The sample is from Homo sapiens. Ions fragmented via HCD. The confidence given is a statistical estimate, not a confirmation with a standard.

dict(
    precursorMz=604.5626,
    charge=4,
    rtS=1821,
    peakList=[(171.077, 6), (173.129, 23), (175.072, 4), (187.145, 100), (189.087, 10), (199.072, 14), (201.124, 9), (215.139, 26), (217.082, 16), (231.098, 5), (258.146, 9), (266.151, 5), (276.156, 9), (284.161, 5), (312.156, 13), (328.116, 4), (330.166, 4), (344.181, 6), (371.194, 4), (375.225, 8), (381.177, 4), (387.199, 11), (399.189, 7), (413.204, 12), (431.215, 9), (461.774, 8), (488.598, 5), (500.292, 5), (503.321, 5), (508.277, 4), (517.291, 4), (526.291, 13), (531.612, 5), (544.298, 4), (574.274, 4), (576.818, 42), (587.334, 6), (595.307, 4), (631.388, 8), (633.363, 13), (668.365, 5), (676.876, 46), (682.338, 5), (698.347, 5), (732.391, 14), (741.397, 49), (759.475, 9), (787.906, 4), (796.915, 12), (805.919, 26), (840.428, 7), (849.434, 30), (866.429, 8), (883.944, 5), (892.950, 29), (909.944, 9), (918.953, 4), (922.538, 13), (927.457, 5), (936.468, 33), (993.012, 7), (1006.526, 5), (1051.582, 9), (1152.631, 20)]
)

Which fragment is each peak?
{"187.145": "a2", "741.397": "y12^2", "676.876": "y11^2", "576.818": "y9^2", "936.468": "y16^2", "849.434": "y14^2", "892.950": "y15^2", "215.139": "b2", "805.919": "y13^2", "173.129": "int. SL-CO", "1152.631": "y9", "217.082": "int. ES", "732.391": "y12-H2O^2", "199.072": "int. ES-H2O", "312.156": "int. IES-H2O", "526.291": "y8^2", "922.538": "y7", "633.363": "y10^2", "796.915": "y13-H2O^2", "413.204": "b4-H2O", "189.087": "int. ES-CO", "201.124": "int. SL", "276.156": "y2", "759.475": "y6", "1051.582": "y8", "258.146": "y2-H2O", "431.215": "b4", "375.225": "y3", "461.774": "y7^2", "840.428": "y14-H2O^2", "993.012": "y17^2", "344.181": "b3", "503.321": "y4", "231.098": "int. TE", "668.365": "y11-NH3^2", "927.457": "y16-H2O^2", "883.944": "y15-H2O^2", "175.072": "int. SS", "517.291": "y8-H2O^2", "544.298": "b5", "330.166": "int. IES"}

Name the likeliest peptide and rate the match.
TIESLSSSEESITEYKQKVEK (confidence 99%)